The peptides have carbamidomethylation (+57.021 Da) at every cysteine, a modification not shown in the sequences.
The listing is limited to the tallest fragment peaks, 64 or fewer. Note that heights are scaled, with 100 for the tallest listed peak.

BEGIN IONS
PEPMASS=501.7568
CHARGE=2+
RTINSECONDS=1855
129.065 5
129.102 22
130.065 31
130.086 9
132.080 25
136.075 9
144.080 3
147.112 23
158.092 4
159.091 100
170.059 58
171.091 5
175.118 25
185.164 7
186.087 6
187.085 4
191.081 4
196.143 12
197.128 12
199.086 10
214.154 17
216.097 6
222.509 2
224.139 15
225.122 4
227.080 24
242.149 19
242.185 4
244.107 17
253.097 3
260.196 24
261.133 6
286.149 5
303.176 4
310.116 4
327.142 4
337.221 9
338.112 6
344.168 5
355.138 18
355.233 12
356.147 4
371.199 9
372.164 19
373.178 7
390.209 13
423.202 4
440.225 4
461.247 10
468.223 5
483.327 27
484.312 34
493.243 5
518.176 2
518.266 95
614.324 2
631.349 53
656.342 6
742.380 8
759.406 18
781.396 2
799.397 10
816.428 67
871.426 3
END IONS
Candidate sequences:
* WGQLGASQR [very high, 99%]
Mods: none
Chemical formula: C43H67N15O13
Precursor mass error: -5.2 ppm
Share of listed intensity explained: 56%
Protein: Sentrin-specific protease 3 (Senp3, Q9EP97)
Position in protein: 96-104
Taxon: Mus musculus
Neutral mass: 1001.499 Da
Fragment assignments: 129.065 (internal-GA); 158.092 (y1-NH3); 159.091 (immonium W); 175.118 (y1); 186.087 (internal-GQ); 214.154 (internal-QL-CO); 216.097 (internal-SQ); 242.149 (internal-QL); 244.107 (b2); 286.149 (y2-NH3); 303.176 (y2); 344.168 (a3); 355.138 (b3-NH3); 371.199 (y7-H2O++); 372.164 (b3); 373.178 (y3-NH3); 390.209 (y3); 461.247 (y4); 468.223 (b4-NH3); 493.243 (prec-NH3++); 518.266 (y5); 614.324 (y6-NH3); 631.349 (y6); 742.380 (y7-NH3); 759.406 (y7); 799.397 (y8-NH3); 816.428 (y8)

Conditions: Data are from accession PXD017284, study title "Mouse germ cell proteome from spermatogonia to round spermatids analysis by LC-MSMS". The sample under study is from Mus musculus. The sample: material: male germ cells; fraction: fraction 4. For digestion, trypsin was used. Spectra were recorded on Q Exactive HF using HCD fragmentation.